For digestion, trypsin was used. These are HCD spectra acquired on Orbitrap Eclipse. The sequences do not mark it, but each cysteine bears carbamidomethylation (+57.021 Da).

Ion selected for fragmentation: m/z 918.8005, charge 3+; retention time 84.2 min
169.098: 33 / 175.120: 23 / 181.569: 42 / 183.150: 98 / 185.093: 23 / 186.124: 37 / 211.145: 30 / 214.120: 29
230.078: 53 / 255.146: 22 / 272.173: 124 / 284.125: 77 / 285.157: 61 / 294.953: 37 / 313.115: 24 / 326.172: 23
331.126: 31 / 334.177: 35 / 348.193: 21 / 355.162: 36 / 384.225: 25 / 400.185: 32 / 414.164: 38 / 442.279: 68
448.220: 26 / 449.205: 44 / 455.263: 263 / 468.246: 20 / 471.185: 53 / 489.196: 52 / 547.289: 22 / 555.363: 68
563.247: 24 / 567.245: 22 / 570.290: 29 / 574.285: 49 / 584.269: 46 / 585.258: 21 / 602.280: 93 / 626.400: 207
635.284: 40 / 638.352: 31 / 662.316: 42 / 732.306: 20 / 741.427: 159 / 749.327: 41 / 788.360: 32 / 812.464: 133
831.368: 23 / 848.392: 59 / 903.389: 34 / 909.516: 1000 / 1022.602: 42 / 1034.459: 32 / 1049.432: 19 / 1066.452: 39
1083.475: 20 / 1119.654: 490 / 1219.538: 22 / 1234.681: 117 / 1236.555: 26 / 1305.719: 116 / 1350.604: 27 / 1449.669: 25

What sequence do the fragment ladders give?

With a charge of 3+, the precursor at m/z 918.8005 amounts to 2753.380 Da as a neutral molecule.

y ions read from the C-terminal end; the starting point is water plus a proton (19.018):
y1 175.120: +156.102 = R
y2 272.173: +97.053 = P
y(n) 442.279: +170.106 = a gap that could be A + V, or G + L/I
y(n) 555.363: +113.084 = L/I
y(n) 626.400: +71.037 = A
y(n) 741.427: +115.027 = D
y(n) 812.464: +71.037 = A
y(n) 909.516: +97.052 = P
y(n) 1022.602: +113.086 = L/I
y(n) 1119.654: +97.052 = P
y(n) 1234.681: +115.027 = D
y(n) 1305.719: +71.038 = A
From the final y ion to the full peptide (MH+): 1448.67 = a gap that this step does not resolve

For the b series, read from the N-terminus and start from a proton (1.007):
b2 230.078: +229.071 = a gap that could be D + N
b3 331.126: +101.048 = T
b5 489.196: +158.070 = a gap that could be A + S, or G + T
b6 602.280: +113.084 = L/I
b7 788.360: +186.080 = W
b8 903.389: +115.029 = D
b9 1066.452: +163.063 = Y
b(n) 1236.555: +170.103 = a gap that could be A + V, or G + L/I
b(n) 1350.604: +114.049 = N
b(n) 1449.669: +99.065 = V

Partial sequence: <229.071>T<158.070>LWDY<170.103>NVADPLPADAL<170.106>PR. L is written for L/I.

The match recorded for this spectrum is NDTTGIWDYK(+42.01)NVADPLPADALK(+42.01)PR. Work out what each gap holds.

The gap of 229.071 is ND, calculated 229.070.
The gap of 158.070 is TG, calculated 158.069.
The gap of 170.103 is K(+42.01), calculated 170.106.
The gap of 170.106 is K(+42.01), calculated 170.106.
The peptide's calculated mass is 2753.366 Da.

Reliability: probable
Ions assigned:
mz,ion
169.098,internal-PA
175.120,y1
183.150,internal-PL-CO
186.124,internal-NV-CO
211.145,internal-PL
214.120,internal-NV
230.078,b2
255.146,y2-NH3
272.173,y2
284.125,internal-ADP
285.157,internal-K(+42.01)N
313.115,b3-H2O
326.172,internal-DPL
331.126,b3
334.177,internal-YK(+42.01)
355.162,internal-PADA
384.225,internal-K(+42.01)NV
400.185,internal-NVAD
414.164,b4-H2O
442.279,y3
448.220,internal-YK(+42.01)N
449.205,internal-DYK(+42.01)
455.263,y8^2+
468.246,internal-PADAL
471.185,b5-H2O
489.196,b5
547.289,internal-YK(+42.01)NV
555.363,y4
563.247,internal-DYK(+42.01)N
574.285,a6
584.269,b6-H2O
585.258,b6-NH3
602.280,b6
626.400,y5
635.284,internal-WDYK(+42.01)
638.352,internal-PADALK(+42.01)
741.427,y6
788.360,b7
812.464,y7
903.389,b8
909.516,y8
1022.602,y9
1049.432,b9-NH3
1066.452,b9
1119.654,y10
1219.538,b10-NH3
1234.681,y11
1236.555,b10
1305.719,y12
1350.604,b11
1449.669,b12